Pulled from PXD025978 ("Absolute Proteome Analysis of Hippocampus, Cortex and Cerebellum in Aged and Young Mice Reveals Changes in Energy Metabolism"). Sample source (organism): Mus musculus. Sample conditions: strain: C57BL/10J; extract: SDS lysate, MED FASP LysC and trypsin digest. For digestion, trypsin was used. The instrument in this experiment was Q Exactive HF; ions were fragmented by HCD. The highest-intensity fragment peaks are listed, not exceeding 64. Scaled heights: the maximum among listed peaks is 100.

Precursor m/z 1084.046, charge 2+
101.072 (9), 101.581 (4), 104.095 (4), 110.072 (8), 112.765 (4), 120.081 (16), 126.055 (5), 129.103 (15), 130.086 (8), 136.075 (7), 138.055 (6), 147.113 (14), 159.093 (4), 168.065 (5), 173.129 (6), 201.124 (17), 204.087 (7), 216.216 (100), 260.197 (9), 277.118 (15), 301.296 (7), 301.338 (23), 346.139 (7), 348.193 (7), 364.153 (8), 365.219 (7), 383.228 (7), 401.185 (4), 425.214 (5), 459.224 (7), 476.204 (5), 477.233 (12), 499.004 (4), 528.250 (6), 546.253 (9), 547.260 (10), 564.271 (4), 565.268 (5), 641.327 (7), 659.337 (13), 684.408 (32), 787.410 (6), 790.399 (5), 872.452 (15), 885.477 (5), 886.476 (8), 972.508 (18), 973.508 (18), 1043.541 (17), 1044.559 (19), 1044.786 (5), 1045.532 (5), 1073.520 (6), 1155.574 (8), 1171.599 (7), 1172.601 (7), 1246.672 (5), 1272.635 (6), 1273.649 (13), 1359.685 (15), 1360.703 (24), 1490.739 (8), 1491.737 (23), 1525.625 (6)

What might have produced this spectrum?
SLFESIMSTQASSNPNNVLK (probable, 90%)

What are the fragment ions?
y1: 147.11
y2: 260.20
y6: 684.41
y8: 885.48
y9: 972.51
y10: 1043.54
y11: 1171.60
y12: 1272.64
y13: 1359.69
y14: 1490.74
b2: 201.12
b3: 348.19
b4: 477.23
b5: 564.27
y1-H2O: 129.10
y1-NH3: 130.09
b4-H2O: 459.22
b5-H2O: 546.25
b6-H2O: 659.34
a2: 173.13
int FES-H2O: 346.14
int FES: 364.15
int PNNV: 425.21
imm(Q): 101.07
imm(F): 120.08
y9 M+1: 973.51
y11 M+1: 1172.60

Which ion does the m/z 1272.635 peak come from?
m/z 1272.635 corresponds to y12, i.e. the last 12 residues (TQASSNPNNVLK), charge 1+.

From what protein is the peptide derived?
Phosphoribosylformylglycinamidine synthase (Pfas, Q5SUR0), residues 249 to 268.

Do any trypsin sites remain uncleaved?
There are none.

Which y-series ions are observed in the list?
y1, y2, y6, y8, y9, y10, y11, y12, y13 and y14.